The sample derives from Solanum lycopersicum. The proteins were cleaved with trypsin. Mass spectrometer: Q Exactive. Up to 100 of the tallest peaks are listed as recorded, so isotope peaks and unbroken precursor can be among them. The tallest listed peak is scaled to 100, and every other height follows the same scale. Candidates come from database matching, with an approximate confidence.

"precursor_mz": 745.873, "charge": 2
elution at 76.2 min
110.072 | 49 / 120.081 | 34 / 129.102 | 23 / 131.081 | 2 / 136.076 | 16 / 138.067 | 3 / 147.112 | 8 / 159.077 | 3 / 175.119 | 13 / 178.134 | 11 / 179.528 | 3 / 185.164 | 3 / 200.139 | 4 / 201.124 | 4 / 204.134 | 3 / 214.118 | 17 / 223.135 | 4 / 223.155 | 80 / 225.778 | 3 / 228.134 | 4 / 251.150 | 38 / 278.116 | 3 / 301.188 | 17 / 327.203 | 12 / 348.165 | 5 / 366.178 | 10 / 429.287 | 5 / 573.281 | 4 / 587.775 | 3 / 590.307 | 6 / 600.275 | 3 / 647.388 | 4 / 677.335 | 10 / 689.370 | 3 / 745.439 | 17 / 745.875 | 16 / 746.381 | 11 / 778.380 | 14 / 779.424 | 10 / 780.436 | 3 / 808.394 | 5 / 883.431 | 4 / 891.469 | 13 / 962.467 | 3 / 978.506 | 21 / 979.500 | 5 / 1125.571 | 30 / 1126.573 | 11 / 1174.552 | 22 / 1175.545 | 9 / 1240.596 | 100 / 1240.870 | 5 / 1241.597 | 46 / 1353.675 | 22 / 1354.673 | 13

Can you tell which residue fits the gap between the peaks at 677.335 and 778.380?
Peak-to-peak difference 101.045; matches threonine (T), residue mass 101.048.

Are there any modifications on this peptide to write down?
No modification to report.

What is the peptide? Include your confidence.
HIDFSLTSPFGGGR 99%

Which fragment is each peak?
* 175.119 = y1
* 590.307 = y6
* 677.335 = y7
* 778.380 = y8
* 891.469 = y9
* 978.506 = y10
* 1125.571 = y11
* 1240.596 = y12
* 1353.675 = y13
* 251.150 = b2
* 366.178 = b3
* 600.275 = b5
* 573.281 = b10 2+
* 348.165 = b3-H2O
* 883.431 = b8-H2O
* 223.155 = a2
* 745.875 = precursor 2+
* 201.124 = internal SL
* 110.072 = imm H
* 120.081 = imm F
* 746.381 = precursor 2+ 13C
* 979.500 = y10 13C
* 1126.573 = y11 13C
* 1241.597 = y12 13C
* 1354.673 = y13 13C